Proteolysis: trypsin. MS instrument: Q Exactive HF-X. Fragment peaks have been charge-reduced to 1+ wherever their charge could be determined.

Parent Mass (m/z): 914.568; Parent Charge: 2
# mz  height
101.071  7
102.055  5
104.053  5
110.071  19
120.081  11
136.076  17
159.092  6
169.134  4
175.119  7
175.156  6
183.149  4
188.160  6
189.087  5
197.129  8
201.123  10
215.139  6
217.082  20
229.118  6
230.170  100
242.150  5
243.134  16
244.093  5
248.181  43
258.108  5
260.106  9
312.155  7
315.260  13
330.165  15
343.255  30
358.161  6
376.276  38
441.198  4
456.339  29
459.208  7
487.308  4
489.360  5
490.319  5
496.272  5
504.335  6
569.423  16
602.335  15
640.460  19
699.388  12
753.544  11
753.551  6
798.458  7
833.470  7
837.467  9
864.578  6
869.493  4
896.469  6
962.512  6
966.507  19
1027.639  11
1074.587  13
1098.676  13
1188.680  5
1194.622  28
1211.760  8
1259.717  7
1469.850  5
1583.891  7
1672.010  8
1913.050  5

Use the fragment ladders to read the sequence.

The neutral mass of the precursor (m/z 914.568, 2+) is 1827.121 Da.

y series, read from the C-terminus, starting from water plus a proton (19.018):
y1 376.276: +357.258 = K(+229.16)
y2 504.335: +128.059 = Q
y? 833.470: +329.135 = a gap that this step does not resolve
y? 962.512: +129.042 = E
y? 1188.680: +226.168 = perhaps L/I + L/I
y? 1259.717: +71.037 = A
From the end of the y ladder to the whole peptide (MH+): 568.41 = a gap that this step does not resolve

b ions: N-terminus first, starting mass one proton (1.007):
b1 343.255: +342.248 = L/I with the terminal +229.16
b2 456.339: +113.084 = L/I
b3 569.423: +113.084 = L/I
b4 640.460: +71.037 = A
b5 753.544: +113.084 = L/I

b 753.544 plus y 962.512 differs from the neutral mass plus two protons by 113.08 = L/I

Reading, N- to C-terminus: [TMT6plex]-LLLALLE<gap 329.135>QK[TMT6plex] (unresolved stretches are given as masses). L = Leu or Ile.

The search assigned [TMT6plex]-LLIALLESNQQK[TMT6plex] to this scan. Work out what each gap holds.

329.135: SNQ, 329.134 by calculation
The whole peptide comes to 1827.124 Da, against 1827.121 measured.

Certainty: 99%
Identified fragments: y1 = 376.276; y2 = 504.335; y5 = 833.470; y6 = 962.512; y8 = 1188.680; y9 = 1259.717; b1 = 343.255; b2 = 456.339; b3 = 569.423; b4 = 640.460; b5 = 753.544; y2-NH3 = 487.308; a1 = 315.260; int. LES-H2O = 312.155; int. LES = 330.165; immonium Q = 101.071; immonium E = 102.055; whole tag = 230.170